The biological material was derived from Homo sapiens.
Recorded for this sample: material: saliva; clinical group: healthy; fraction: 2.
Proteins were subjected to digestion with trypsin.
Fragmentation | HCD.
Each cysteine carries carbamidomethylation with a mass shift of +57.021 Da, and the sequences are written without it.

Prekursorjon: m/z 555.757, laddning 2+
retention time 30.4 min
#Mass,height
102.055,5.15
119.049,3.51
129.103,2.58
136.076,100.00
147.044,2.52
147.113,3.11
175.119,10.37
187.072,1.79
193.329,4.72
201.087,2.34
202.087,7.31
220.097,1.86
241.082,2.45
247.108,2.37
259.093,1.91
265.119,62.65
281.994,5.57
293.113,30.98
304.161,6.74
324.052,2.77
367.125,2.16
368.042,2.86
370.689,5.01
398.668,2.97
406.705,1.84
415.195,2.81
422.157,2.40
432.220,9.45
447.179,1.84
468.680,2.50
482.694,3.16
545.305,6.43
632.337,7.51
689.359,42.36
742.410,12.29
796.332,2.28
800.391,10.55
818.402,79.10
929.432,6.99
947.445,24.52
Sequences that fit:
#1 YEEGSLQER (high, 99%)
Modified residues: none | Monoisotopic mass: 1109.4989 Da | Explained intensity: 85% | Bond coverage: 8 of 8 | From protein: Protein-glutamine gamma-glutamyltransferase 5 (TGM5, O43548) | Position in protein: 446-454 | Organism: Homo sapiens | Neutral mass: 1109.499 Da | Order not shown by the fragments: none
Fragment assignments:
Imm-E: 102.055
Imm-Y: 136.076
y1: 175.119
int EG: 187.072
int EE-H2O: 241.082
int EE: 259.093
a2: 265.119
b2: 293.113
y2: 304.161
y3-NH3: 415.195
b3: 422.157
y3: 432.220
y4: 545.305
y5: 632.337
y6: 689.359
y7-H2O: 800.391
y7: 818.402
y8-H2O: 929.432
y8: 947.445